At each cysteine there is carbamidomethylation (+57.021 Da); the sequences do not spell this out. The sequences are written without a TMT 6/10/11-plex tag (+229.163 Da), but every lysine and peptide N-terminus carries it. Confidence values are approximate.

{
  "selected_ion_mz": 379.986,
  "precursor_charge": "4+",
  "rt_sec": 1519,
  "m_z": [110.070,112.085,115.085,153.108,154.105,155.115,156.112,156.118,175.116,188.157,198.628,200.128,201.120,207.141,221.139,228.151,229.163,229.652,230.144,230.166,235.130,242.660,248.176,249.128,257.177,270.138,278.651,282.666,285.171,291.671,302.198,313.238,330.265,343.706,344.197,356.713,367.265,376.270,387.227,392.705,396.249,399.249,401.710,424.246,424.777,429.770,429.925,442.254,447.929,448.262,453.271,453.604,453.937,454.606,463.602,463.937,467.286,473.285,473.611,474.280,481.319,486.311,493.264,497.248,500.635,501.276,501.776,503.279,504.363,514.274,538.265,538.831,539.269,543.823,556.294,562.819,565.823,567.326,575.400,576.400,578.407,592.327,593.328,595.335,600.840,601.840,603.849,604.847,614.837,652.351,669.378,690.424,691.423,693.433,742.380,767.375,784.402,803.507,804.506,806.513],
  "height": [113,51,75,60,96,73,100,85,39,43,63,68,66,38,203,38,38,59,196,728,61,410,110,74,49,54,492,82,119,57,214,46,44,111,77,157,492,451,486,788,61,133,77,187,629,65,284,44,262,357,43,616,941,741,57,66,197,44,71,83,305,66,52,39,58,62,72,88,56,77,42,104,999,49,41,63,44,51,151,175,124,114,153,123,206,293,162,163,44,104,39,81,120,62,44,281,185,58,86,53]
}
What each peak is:
m/z 376.270: y1
m/z 367.265: y2(2+)
m/z 481.319: y4(2+)
m/z 538.831: y5(2+)
m/z 562.819: b6-17(2+)
m/z 230.166: cleaved tag
Plausible peptides:
1) NPDEVKK, 45%
2) NPAQGSKK, 10%
More than one sequence is compatible with the scan.
Neutral mass: 1515.915 Da

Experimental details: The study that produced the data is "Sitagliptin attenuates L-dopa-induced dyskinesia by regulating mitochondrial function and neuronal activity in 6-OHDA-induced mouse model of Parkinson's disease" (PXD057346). The sample material stems from Mus musculus. Sample details: run type: fraction series; material: striatum; mixed conditions: vehicle + L-dopa and sitagliptin + L-dopa; fraction: fraction 01. Protein digestion was performed with trypsin. Fragmentation by HCD; spectra measured on Orbitrap Exploris 240.